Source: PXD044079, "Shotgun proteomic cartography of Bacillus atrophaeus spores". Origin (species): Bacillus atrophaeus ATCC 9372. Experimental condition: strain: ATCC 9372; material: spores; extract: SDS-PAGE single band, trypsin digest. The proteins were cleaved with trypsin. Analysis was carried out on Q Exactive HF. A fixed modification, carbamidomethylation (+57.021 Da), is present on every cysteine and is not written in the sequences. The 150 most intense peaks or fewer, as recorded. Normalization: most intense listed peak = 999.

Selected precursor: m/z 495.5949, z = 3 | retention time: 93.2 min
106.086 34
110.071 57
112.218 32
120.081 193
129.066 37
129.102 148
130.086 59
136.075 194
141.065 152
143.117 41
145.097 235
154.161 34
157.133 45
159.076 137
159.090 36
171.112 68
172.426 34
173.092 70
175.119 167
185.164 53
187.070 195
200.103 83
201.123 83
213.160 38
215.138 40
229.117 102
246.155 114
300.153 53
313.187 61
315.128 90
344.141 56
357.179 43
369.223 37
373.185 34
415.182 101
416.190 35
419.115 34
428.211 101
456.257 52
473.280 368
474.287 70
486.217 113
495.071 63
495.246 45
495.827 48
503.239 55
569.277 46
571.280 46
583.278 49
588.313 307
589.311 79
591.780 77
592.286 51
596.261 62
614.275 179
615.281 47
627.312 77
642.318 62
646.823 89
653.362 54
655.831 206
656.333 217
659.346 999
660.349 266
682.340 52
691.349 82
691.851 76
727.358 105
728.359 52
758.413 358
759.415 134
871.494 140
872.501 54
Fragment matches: 659.35 is y6, 473.28 is y4, 758.41 is y7, 588.31 is y5, 660.35 is y6 isotope, 187.07 is b2, 614.28 is b6, 175.12 is y1, 871.49 is y8, 159.08 is a2, 759.42 is y7 isotope, 246.16 is y2, 486.22 is b5, 727.36 is b7, 229.12 is int DL, 428.21 is int LDAQ, 415.18 is b4, 315.13 is int DAQ, 201.12 is int DL-28, 200.10 is int AQ, 589.31 is y5 isotope, 474.29 is y4 isotope, 171.11 is int VA, 642.32 is y6-17, 596.26 is b6-18, 313.19 is int AQL, 344.14 is int DLD, 872.50 is y8 isotope, 300.15 is b3, 185.16 is int LV-28, 456.26 is y4-17, 728.36 is b7 isotope, 615.28 is b6 isotope, 571.28 is y5-17, 143.12 is int VA-28, 213.16 is int LV
Peptide: ADLDAQLVADNIAR (confidence 0.99)
Mods: none; Chemical formula: C62H105N19O23; Theoretical neutral mass: 1483.7631 Da; Precursor mass error: -0.1 ppm; Intensity explained: 64%; Cleavages seen: 11 of 13; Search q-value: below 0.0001; Source protein: Small ribosomal subunit protein uS3 (rpsC, A0ABM5M3U0); Organism: Bacillus atrophaeus; Observed mass: 1483.763 Da; Residues whose order the peaks leave open: A1-D2, N11-I12